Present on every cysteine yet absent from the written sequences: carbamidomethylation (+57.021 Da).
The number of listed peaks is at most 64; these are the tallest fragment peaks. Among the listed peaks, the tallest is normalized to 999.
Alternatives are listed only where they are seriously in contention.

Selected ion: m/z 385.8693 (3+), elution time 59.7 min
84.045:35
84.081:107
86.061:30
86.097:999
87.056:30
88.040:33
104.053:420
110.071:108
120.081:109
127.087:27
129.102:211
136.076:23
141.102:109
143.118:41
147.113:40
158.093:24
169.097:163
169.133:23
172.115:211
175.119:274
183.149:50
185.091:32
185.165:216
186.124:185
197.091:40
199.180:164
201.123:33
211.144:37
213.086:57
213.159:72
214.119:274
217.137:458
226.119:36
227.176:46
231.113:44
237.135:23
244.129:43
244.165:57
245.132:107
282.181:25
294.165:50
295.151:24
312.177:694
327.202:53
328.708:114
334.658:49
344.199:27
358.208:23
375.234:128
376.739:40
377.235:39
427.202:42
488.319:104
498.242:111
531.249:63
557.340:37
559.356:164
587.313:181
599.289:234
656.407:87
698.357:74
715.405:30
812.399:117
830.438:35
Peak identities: 175.119 y_1, 312.177 y_2, 427.202 y_3, 498.242 y_4, 599.289 y_5, 698.357 y_6, 812.399 y_7, 245.132 b_2, 344.199 b_3, 158.093 y_1-NH3, 294.165 y_2-H2O, 295.151 y_2-NH3, 217.137 a_2, 185.165 int LV-CO, 186.124 int VN-CO, 201.123 int VT, 213.159 int LV, 214.119 int VN, 327.202 int LVN, 86.097 imm. L/I, 87.056 imm. N, 88.040 imm. D, 104.053 imm. M, 110.071 imm. H
Matches: {"MLVNVTADHR": 0.99}
Molecular formula: C48H82N16O15S; Mass error: -0.5 ppm; Matched intensity: 62%; Backbone bonds with an ion: 8 of 9; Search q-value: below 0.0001; Neutral mass: 1154.586 Da
Likely interfering peptide: ILPDKPDLSR (3+), giving 227.176 b_2, 375.234 y_3, 587.313 y_5, 715.405 y_6, 830.438 y_7

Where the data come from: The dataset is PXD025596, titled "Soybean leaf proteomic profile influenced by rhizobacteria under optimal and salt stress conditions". Sample species: Glycine max. Sample details: material: leaf; setting: growth chamber, vermiculite; time: 28 days after planting. Protein cleavage by trypsin. Instrument for these spectra: Q Exactive HF.